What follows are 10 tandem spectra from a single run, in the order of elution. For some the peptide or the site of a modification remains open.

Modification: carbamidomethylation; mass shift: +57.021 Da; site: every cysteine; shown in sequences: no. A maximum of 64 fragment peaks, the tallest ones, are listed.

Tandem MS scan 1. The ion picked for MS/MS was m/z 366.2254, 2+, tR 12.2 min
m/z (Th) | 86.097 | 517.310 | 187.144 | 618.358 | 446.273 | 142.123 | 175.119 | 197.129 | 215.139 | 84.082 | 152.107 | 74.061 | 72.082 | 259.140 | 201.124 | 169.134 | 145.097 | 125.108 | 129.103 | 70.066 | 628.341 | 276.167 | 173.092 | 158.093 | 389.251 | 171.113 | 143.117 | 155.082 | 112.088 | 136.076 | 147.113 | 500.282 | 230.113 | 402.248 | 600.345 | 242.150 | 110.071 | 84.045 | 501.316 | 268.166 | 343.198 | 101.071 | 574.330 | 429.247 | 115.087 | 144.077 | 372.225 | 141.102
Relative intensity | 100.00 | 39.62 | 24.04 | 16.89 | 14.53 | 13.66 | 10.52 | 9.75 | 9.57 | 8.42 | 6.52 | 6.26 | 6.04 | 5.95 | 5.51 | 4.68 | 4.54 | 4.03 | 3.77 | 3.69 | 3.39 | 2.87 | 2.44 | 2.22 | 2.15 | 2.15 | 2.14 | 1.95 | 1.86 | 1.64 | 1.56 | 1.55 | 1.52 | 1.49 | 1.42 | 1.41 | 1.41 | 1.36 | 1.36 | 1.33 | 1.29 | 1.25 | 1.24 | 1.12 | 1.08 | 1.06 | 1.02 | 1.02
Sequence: LTAGLTR 0.99
Explained peaks:
- 175.119: y1 +R
- 276.167: y2 +T
- 389.251: y3 +L
- 446.273: y4 +G
- 517.310: y5 +A
- 618.358: y6 +T
- 215.139: b2 +LT
- 343.198: b4 +AG
- 158.093: y1-NH3
- 259.140: y2-NH3
- 372.225: y3-NH3
- 429.247: y4-NH3
- 500.282: y5-NH3
- 600.345: y6-H2O
- 197.129: b2-H2O
- 268.166: b3-H2O
- 187.144: a2
- 143.117: int(GL-CO)
- 145.097: int(TA-CO)
- 155.082: int(TA-H2O)
- 171.113: int(GL)
- 173.092: int(TA)
- 230.113: int(TAG)
- 242.150: int(AGL)
- 74.061: Imm-T
- 86.097: Imm-L/I
- 112.088: Imm-R-NH3

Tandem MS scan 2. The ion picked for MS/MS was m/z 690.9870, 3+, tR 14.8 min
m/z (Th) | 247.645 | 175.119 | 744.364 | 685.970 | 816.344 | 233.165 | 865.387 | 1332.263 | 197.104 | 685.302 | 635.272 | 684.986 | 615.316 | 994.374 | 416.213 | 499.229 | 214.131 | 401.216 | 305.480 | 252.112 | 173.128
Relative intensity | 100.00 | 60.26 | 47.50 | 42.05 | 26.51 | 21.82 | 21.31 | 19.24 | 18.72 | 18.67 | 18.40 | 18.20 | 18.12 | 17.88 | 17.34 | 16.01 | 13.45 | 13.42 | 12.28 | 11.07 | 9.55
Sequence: GRQVSSECQGEMLDYRR 0.90
Explained peaks:
- 175.119: y1 +R
- 247.645: y3(2+) +YR
- 865.387: y14(2+)
- 214.131: b2 +GR
- 615.316: b6
- 744.364: b7 +E
- 197.104: b2-NH3
- 684.986: precursor-H2O(3+)

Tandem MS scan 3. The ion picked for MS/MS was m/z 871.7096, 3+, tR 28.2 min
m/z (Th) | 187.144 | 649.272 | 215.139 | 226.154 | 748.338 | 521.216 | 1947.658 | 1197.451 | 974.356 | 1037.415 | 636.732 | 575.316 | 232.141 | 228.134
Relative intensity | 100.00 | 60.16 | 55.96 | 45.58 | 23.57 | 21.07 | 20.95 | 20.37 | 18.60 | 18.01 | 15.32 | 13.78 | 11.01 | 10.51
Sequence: TLINPKPCGQFCCCEVQGCER 0.90
Explained peaks:
- 521.216: y4
- 649.272: y5 +Q
- 748.338: y6 +V
- 1037.415: y8 +CE
- 1197.451: y9 +C
- 215.139: b2 +TL
- 187.144: a2
- 226.154: int(PK)
- 228.134: int(IN)

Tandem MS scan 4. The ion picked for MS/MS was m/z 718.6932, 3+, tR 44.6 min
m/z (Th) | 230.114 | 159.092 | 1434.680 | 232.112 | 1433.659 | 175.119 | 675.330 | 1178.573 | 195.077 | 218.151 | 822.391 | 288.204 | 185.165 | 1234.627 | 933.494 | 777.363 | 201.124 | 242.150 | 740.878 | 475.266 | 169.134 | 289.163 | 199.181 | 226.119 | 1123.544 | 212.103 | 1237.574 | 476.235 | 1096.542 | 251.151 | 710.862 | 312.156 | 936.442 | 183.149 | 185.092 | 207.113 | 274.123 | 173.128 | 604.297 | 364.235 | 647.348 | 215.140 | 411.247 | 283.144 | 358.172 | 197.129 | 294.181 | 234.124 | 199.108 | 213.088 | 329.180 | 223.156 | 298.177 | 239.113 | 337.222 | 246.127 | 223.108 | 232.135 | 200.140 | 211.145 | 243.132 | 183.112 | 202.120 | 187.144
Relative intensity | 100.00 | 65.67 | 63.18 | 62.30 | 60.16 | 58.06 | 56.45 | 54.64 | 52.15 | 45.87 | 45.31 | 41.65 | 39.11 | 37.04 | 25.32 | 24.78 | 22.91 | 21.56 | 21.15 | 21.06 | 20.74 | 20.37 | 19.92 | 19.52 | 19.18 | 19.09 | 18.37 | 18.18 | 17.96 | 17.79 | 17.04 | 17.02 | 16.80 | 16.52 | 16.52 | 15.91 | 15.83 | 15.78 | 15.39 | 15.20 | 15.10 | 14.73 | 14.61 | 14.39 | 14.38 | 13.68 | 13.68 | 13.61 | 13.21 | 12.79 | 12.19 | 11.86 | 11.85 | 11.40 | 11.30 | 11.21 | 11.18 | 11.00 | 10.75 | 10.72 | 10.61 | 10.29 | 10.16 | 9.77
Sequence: TQQLLHPVDWNFAQEEAK 0.99
Explained peaks:
- 218.151: y2 +AK
- 476.235: y4 +EE
- 604.297: y5 +Q
- 675.330: y6 +A
- 822.391: y7 +F
- 936.442: y8 +N
- 1433.659: y12
- 230.114: b2 +TQ
- 358.172: b3 +Q
- 200.140: y2-H2O
- 201.124: y2-NH3
- 329.180: y3-H2O
- 777.363: y13-NH3(2+)
- 212.103: b2-H2O
- 213.088: b2-NH3
- 202.120: a2
- 312.156: int(PVD)
- 364.235: int(LLH)
- 159.092: Imm-W

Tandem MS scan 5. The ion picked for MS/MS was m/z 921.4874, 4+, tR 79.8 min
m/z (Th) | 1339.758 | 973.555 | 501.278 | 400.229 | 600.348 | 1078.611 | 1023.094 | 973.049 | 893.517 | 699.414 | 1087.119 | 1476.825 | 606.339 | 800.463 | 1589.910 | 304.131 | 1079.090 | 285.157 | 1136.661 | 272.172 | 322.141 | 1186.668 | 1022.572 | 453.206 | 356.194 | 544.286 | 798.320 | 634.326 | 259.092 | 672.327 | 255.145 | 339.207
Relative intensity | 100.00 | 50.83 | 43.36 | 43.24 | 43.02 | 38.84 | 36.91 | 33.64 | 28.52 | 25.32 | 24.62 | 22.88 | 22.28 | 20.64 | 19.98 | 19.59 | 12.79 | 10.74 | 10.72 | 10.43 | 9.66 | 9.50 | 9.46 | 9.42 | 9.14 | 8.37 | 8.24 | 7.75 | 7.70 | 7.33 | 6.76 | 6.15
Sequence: GSEEQGNLYIGYTVQVGNAILHPTDIITVVTGAPR 0.90
Explained peaks:
- 272.172: y2 +PR
- 400.229: y4 +GA
- 501.278: y5 +T
- 600.348: y6 +V
- 699.414: y7 +V
- 800.463: y8 +T
- 1339.758: y13
- 1476.825: y14 +H
- 1589.910: y15 +L
- 973.049: y19(2+)
- 1022.572: y20(2+) +V
- 1186.668: y23(2+) +TVQ
- 255.145: y2-NH3
- 798.320: b8-NH3
- 259.092: int(EE)
- 285.157: int(GNL)
- 304.131: int(GYT-H2O)
- 322.141: int(GYT)
- 356.194: int(GNAI)
- 973.555: y19(2+)+i

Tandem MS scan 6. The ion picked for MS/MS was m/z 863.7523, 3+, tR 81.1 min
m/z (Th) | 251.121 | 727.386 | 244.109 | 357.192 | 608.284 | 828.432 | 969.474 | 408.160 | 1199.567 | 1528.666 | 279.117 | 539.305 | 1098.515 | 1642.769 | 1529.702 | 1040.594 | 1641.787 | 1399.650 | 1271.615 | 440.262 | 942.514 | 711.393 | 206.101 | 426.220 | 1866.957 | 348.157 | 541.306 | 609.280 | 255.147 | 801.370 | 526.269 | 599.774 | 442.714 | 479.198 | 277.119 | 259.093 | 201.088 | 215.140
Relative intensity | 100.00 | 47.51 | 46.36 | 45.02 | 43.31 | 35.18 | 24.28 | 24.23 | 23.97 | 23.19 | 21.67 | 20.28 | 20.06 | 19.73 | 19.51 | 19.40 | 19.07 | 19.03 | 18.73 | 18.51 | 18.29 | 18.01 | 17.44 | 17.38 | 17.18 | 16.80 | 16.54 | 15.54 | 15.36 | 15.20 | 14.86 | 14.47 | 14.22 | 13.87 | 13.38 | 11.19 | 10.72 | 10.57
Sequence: MFEAIGWILEEATEEETALHNR 0.99
Explained peaks:
- 426.220: y3 +HNR
- 539.305: y4 +L
- 711.393: y6 +TA
- 969.474: y8 +EE
- 1098.515: y9 +E
- 1199.567: y10 +T
- 1399.650: y12 +EA
- 1641.787: y14 +LE
- 279.117: b2 +MF
- 408.160: b3 +E
- 479.198: b4 +A
- 251.121: a2
- 348.157: int(FEA)
- 357.192: int(IGW)

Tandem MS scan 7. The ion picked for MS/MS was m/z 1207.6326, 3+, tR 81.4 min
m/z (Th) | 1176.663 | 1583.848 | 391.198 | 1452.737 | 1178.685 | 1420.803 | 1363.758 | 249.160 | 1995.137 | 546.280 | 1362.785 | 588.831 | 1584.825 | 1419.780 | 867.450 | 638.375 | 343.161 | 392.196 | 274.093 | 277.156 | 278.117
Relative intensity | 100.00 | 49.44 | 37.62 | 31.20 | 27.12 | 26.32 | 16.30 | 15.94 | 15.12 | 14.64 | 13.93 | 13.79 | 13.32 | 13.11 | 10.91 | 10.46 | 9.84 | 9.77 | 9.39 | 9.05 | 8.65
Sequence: LYNLDVFQYELNNPMALYGSVPVLLAHSFHR 0.90
Explained peaks:
- 546.280: y4
- 867.450: y7 +LAH
- 1176.663: y10 +PVL
- 588.831: y10(2+)
- 638.375: y11(2+) +V
- 1362.785: y12 +S
- 1419.780: y13 +G
- 277.156: b2 +LY
- 391.198: b3 +N
- 249.160: a2
- 343.161: int(NLD)

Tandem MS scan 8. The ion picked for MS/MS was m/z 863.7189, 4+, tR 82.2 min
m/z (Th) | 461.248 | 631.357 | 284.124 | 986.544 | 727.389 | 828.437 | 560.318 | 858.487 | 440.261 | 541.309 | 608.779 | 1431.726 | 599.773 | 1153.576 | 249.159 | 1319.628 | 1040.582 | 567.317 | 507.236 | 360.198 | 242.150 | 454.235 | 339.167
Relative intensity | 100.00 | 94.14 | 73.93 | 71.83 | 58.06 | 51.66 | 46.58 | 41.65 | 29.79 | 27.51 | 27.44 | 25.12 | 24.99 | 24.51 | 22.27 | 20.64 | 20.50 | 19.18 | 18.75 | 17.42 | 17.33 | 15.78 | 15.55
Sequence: YLDLSHNNLTFLPADIGLLQNLQNLAVTANR 0.60
Explained peaks:
- 360.198: y3 +ANR
- 461.248: y4 +T
- 560.318: y5 +V
- 631.357: y6 +A
- 858.487: y8 +NL
- 986.544: y9 +Q
- 1431.726: b12
- 541.309: y10-H2O(2+)
- 1153.576: b10-H2O
- 249.159: a2
- 242.150: int(LQ)
- 284.124: int(PAD)
- 454.235: int(PADIG)
- 567.317: int(PADIGL)

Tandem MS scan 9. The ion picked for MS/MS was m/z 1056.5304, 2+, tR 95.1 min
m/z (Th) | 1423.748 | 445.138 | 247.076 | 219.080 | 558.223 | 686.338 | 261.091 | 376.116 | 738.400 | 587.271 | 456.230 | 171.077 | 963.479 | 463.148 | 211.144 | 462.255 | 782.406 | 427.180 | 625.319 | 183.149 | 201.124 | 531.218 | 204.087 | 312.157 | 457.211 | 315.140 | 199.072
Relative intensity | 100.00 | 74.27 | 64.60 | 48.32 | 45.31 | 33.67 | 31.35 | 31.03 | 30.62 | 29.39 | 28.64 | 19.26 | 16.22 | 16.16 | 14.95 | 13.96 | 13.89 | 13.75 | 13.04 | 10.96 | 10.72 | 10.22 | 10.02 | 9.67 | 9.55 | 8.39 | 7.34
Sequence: DMESLLPLMNMVIYSIDK 0.90
Explained peaks:
- 462.255: y4
- 625.319: y5 +Y
- 738.400: y6 +I
- 1423.748: y12
- 247.076: b2 +DM
- 376.116: b3 +E
- 463.148: b4 +S
- 445.138: b4-H2O
- 558.223: b5-H2O
- 219.080: a2
- 183.149: int(LP-CO)
- 201.124: int(SL)
- 211.144: int(LP)
- 261.091: int(ME)
- 456.230: int(PLMN)
- 587.271: int(PLMNM)
- 686.338: int(PLMNMV)

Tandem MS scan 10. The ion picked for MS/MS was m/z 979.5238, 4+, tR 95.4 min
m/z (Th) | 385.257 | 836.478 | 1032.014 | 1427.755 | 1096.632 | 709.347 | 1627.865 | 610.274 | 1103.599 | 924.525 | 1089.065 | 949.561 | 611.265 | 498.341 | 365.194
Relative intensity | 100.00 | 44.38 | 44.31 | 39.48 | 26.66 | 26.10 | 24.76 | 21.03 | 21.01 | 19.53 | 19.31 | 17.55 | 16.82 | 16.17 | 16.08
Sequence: NLHNMVFIIDPVHETTAELISIAEMFLSNHIPLR 0.90
Explained peaks:
- 385.257: y3 +PLR
- 498.341: y4 +I
- 836.478: y7 +SNH
- 949.561: y8 +L
- 1096.632: y9 +F
- 1427.755: y12 +AEM
- 1627.865: y14 +SI
- 365.194: b3 +NLH
- 610.274: b5 +NM
- 709.347: b6 +V

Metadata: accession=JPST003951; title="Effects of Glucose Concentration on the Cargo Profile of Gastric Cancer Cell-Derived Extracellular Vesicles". The material is from Mus musculus. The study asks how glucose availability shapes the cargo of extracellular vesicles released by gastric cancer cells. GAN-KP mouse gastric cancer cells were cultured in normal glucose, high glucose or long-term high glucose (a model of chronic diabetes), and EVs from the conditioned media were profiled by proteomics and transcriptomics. Sample conditions: strain: GAN-KP gastric cancer cells; material: extracellular vesicles from conditioned medium. Peptides were generated by digestion with trypsin. Source instrument: Q Exactive.